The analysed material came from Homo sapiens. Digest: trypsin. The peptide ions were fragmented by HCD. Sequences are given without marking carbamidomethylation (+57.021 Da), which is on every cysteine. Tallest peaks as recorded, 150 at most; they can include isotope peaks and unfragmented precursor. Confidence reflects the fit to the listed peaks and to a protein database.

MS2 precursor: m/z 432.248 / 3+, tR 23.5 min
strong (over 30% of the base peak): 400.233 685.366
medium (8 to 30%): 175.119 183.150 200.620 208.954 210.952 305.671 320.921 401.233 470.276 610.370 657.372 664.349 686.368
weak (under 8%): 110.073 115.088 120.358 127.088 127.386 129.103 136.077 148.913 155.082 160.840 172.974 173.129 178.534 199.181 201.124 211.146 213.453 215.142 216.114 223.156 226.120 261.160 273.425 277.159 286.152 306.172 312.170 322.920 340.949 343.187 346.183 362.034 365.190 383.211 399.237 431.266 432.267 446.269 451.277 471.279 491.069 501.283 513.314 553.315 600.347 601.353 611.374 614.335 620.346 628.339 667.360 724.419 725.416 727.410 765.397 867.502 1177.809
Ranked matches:
#1 RLEATGGPIPQR 0.99
PTMs: none
Formula: C55H95N19O17
Measured neutral mass: 1293.722 Da
Order taken from the database: R1-E3, P10-Q11
Labelled peaks:
m/z 127.09: b2-NH3^2
m/z 155.08: internal GP
m/z 175.12: y1
m/z 183.15: internal PI-CO
m/z 200.62: y3^2
m/z 201.12: y3^2 iso1
m/z 211.15: internal PI
m/z 226.12: internal PQ
m/z 277.16: b5-H2O^2
m/z 286.15: y2-NH3
m/z 305.67: b6-H2O^2
m/z 306.17: b6-H2O^2 iso1
m/z 343.19: b7^2
m/z 383.21: y3-NH3
m/z 399.24: b3
m/z 400.23: y3
m/z 401.23: y3 iso1
m/z 470.28: b4
m/z 471.28: b4 iso1
m/z 513.31: y4
m/z 553.32: b5-H2O
m/z 600.35: a6
m/z 601.35: a6 iso1
m/z 610.37: y5
m/z 611.37: y5 iso1
m/z 628.34: b6
m/z 657.37: a7
m/z 667.36: b7-H2O
m/z 685.37: b7
m/z 686.37: b7 iso1
m/z 724.42: y7
m/z 765.40: b8-NH3